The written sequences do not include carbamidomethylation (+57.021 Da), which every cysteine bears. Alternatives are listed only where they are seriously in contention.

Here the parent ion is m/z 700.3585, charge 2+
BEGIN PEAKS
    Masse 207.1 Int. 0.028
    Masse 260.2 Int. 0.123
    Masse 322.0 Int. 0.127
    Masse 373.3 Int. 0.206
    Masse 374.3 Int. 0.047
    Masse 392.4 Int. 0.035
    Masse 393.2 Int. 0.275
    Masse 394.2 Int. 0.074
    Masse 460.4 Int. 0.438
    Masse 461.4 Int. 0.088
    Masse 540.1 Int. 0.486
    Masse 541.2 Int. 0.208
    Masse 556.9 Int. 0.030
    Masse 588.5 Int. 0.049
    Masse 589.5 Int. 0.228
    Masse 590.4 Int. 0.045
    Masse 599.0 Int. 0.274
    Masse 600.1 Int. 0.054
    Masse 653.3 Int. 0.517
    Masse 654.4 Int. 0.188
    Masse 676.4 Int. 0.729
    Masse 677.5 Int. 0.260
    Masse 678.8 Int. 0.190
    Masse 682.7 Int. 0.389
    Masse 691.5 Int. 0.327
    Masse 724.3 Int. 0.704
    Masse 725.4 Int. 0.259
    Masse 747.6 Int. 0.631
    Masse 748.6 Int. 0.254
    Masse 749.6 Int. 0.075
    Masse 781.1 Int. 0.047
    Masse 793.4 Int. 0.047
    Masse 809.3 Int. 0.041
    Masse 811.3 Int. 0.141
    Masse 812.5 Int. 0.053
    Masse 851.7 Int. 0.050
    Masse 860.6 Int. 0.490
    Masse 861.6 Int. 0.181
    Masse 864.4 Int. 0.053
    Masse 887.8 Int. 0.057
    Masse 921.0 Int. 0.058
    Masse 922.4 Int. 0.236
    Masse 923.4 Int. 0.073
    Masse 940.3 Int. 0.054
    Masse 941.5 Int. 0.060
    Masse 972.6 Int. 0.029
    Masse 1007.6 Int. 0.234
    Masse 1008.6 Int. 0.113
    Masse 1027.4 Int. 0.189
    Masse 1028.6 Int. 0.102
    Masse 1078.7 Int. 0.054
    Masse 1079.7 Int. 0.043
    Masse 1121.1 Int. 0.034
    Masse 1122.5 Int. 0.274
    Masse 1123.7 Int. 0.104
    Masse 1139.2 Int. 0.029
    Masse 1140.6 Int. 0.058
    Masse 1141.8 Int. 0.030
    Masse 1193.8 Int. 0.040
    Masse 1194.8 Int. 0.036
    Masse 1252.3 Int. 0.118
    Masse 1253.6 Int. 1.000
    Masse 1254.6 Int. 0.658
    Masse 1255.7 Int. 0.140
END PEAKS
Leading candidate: [Carbamyl]-YDAFLASESLIK 0.90
Mods: carbamylation on the N-terminus; Formula: C64H98N14O21; Monoisotopic mass: 1398.7031 Da; Intensity explained: 84%; Stretches of unproven order: none
Interpreted peaks:
BEGIN PEAKS
    Masse 207.1 Int. 0.028 b1
    Masse 260.2 Int. 0.123 y2
    Masse 322.0 Int. 0.127 b2
    Masse 373.3 Int. 0.206 y3
    Masse 374.3 Int. 0.047 unknown
    Masse 392.4 Int. 0.035 unknown
    Masse 393.2 Int. 0.275 b3
    Masse 394.2 Int. 0.074 b3+i
    Masse 460.4 Int. 0.438 y4
    Masse 461.4 Int. 0.088 y4+i
    Masse 540.1 Int. 0.486 b4
    Masse 541.2 Int. 0.208 b4+i
    Masse 556.9 Int. 0.030 unknown
    Masse 588.5 Int. 0.049 unknown
    Masse 589.5 Int. 0.228 y5
    Masse 590.4 Int. 0.045 y5+i
    Masse 599.0 Int. 0.274 unknown
    Masse 600.1 Int. 0.054 unknown
    Masse 653.3 Int. 0.517 b5
    Masse 654.4 Int. 0.188 b5+i
    Masse 676.4 Int. 0.729 y6
    Masse 677.5 Int. 0.260 y6+i
    Masse 678.8 Int. 0.190 unknown
    Masse 682.7 Int. 0.389 unknown
    Masse 691.5 Int. 0.327 precursor-18(2+)
    Masse 724.3 Int. 0.704 b6
    Masse 725.4 Int. 0.259 b6+i
    Masse 747.6 Int. 0.631 y7
    Masse 748.6 Int. 0.254 y7+i
    Masse 749.6 Int. 0.075 unknown
    Masse 781.1 Int. 0.047 unknown
    Masse 793.4 Int. 0.047 b7-18
    Masse 809.3 Int. 0.041 unknown
    Masse 811.3 Int. 0.141 b7
    Masse 812.5 Int. 0.053 b7+i
    Masse 851.7 Int. 0.050 unknown
    Masse 860.6 Int. 0.490 y8
    Masse 861.6 Int. 0.181 y8+i
    Masse 864.4 Int. 0.053 unknown
    Masse 887.8 Int. 0.057 unknown
    Masse 921.0 Int. 0.058 unknown
    Masse 922.4 Int. 0.236 b8-18
    Masse 923.4 Int. 0.073 b8-18+i
    Masse 940.3 Int. 0.054 unknown
    Masse 941.5 Int. 0.060 unknown
    Masse 972.6 Int. 0.029 unknown
    Masse 1007.6 Int. 0.234 y9
    Masse 1008.6 Int. 0.113 y9+i
    Masse 1027.4 Int. 0.189 b9
    Masse 1028.6 Int. 0.102 b9+i
    Masse 1078.7 Int. 0.054 y10
    Masse 1079.7 Int. 0.043 y10+i
    Masse 1121.1 Int. 0.034 unknown
    Masse 1122.5 Int. 0.274 b10-18
    Masse 1123.7 Int. 0.104 b10-18+i
    Masse 1139.2 Int. 0.029 unknown
    Masse 1140.6 Int. 0.058 b10
    Masse 1141.8 Int. 0.030 unknown
    Masse 1193.8 Int. 0.040 y11
    Masse 1194.8 Int. 0.036 y11+i
    Masse 1252.3 Int. 0.118 unknown
    Masse 1253.6 Int. 1.000 b11
    Masse 1254.6 Int. 0.658 b11+i
    Masse 1255.7 Int. 0.140 unknown
END PEAKS

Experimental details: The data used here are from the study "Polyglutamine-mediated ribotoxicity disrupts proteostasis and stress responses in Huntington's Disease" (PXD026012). Species listed for the study: Homo sapiens and Mus musculus. Sample details: method: CID, ion trap MS/MS peak list (MaxQuant). Enzyme: trypsin. Fragment m/z values are accurate only to about 0.5.